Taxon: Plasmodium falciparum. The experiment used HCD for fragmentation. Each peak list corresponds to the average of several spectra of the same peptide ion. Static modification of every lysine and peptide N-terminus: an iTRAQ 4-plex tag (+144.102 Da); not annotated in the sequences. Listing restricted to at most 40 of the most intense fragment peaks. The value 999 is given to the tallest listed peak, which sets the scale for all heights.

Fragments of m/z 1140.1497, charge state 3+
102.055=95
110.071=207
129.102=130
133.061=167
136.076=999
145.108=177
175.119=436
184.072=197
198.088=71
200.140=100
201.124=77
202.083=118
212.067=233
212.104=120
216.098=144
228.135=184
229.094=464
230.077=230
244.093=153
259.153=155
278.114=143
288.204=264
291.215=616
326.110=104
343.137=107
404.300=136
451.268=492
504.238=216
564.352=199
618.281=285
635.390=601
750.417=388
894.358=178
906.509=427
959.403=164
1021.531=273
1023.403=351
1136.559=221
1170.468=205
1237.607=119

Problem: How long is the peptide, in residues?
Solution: Residues: 27.

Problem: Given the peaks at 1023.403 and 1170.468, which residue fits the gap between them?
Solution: Gap of 147.065 observed, consistent with residue mass 147.068 for phenylalanine (F).

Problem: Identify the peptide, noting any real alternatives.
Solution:
  NMNNM[Oxidation]EEFYNNNYDNNTDDGVDALYLR (high)

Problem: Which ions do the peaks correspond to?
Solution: y1 175.12, y2 288.20, y3 451.27, y4 564.35, y5 635.39, y6 750.42, y8 906.51, y9 1021.53, y10 1136.56, y11 1237.61, b1 259.15, b3 504.24, b4 618.28, b6 894.36, b7 1023.40, b8 1170.47, b7-CH4SO 959.40, int(NT-H2O) 198.09, int(DN-CO) 202.08, int(NT) 216.10, int(NN) 229.09, int(DN) 230.08, int(YN) 278.11, int(NNN) 343.14, E immonium 102.06, Y immonium 136.08, whole tag 145.11

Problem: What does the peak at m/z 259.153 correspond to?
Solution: The peak at m/z 259.153 belongs to b1, i.e. the first residue (N), charge 1+.